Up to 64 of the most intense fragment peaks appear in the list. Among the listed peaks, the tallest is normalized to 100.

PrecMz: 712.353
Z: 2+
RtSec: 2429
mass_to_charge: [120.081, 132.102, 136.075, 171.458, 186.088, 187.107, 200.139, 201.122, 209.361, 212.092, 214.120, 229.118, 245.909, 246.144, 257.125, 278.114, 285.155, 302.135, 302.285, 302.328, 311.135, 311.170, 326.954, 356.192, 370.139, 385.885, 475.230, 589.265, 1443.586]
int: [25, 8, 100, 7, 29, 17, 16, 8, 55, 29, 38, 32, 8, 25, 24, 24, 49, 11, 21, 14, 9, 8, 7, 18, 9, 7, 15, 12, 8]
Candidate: VNAAFANANAAYNI
Confidence in the match: fairly confident, 90%
Next best: none
Modified residues: none; Bond coverage: 5 of 13; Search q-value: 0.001; Source protein: Hydrophobic surface binding protein (G6F51_010688, A0A9P7C604); Residues the ladder does not order: V1-N2, F5-Y12
Assignments: y1 +I (132.10) | y2 +N (246.14) | b2 +VN (214.12) | b3 +A (285.16) | b4 +A (356.19) | y2-NH3 (229.12) | NA internal (186.09) | NAA internal (257.13) | YN internal (278.11) | F immonium (120.08) | Y immonium (136.08)

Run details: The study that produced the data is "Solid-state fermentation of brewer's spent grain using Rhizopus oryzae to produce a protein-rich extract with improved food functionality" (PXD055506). Organisms in this study: Hordeum vulgare and Rhizopus arrhizus. Brewer's spent grain, a brewing side stream, was fermented in solid state with the edible fungus Rhizopus oryzae to make a protein-rich extract for food use. Proteomics characterised the protein composition of raw and fermented spent grain and of protein extracts made from fermented and non-fermented grain, including different fermentation times. Sample details: treatment: solid-state fermentation with Rhizopus oryzae; material: brewer's spent grain. Proteolytic enzyme: trypsin. Instrument: Q Exactive HF, HCD.